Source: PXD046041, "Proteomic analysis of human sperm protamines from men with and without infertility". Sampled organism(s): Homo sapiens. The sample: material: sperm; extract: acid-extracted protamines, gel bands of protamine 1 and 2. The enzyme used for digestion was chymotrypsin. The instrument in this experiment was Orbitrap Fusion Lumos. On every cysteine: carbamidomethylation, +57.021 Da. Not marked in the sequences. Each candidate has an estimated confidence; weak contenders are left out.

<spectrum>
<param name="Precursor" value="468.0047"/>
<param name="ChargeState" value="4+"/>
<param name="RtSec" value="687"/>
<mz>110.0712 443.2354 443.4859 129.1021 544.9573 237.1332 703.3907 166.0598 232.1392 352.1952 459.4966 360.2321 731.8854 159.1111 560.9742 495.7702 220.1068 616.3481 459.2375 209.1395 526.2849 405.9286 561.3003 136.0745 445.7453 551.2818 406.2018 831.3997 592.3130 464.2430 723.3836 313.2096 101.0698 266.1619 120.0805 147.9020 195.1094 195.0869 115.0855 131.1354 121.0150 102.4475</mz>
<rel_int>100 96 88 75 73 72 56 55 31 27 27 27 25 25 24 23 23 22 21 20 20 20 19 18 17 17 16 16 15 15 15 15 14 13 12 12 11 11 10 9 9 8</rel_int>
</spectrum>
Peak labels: 101.07 Imm-Q, 110.07 Imm-H, 195.09 internal HG, 209.14 a2, 232.14 y2, 237.13 b2, 266.16 a3, 352.20 y7++, 360.23 y3, 443.24 y17++++, 443.49 y17++++ isotope, 459.24 y13+++, 495.77 y10++, 544.96 y16+++, 551.28 y11-NH3++, 616.35 y6, 703.39 y7, 731.89 y14++
Interpretation: VHGLSKEQTSVSGAQKGR
Confidence in the match: strong
Other contenders: -
Calculated monoisotopic mass: 1867.9864 Da; Precursor mass error: +1.7 ppm; Bonds covered: 9 of 17; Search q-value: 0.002; Protein: Semenogelin-1 (SEMG1, P04279); Species: Homo sapiens; Neutral mass: 1867.990 Da; Specificity: one end was not made by the enzyme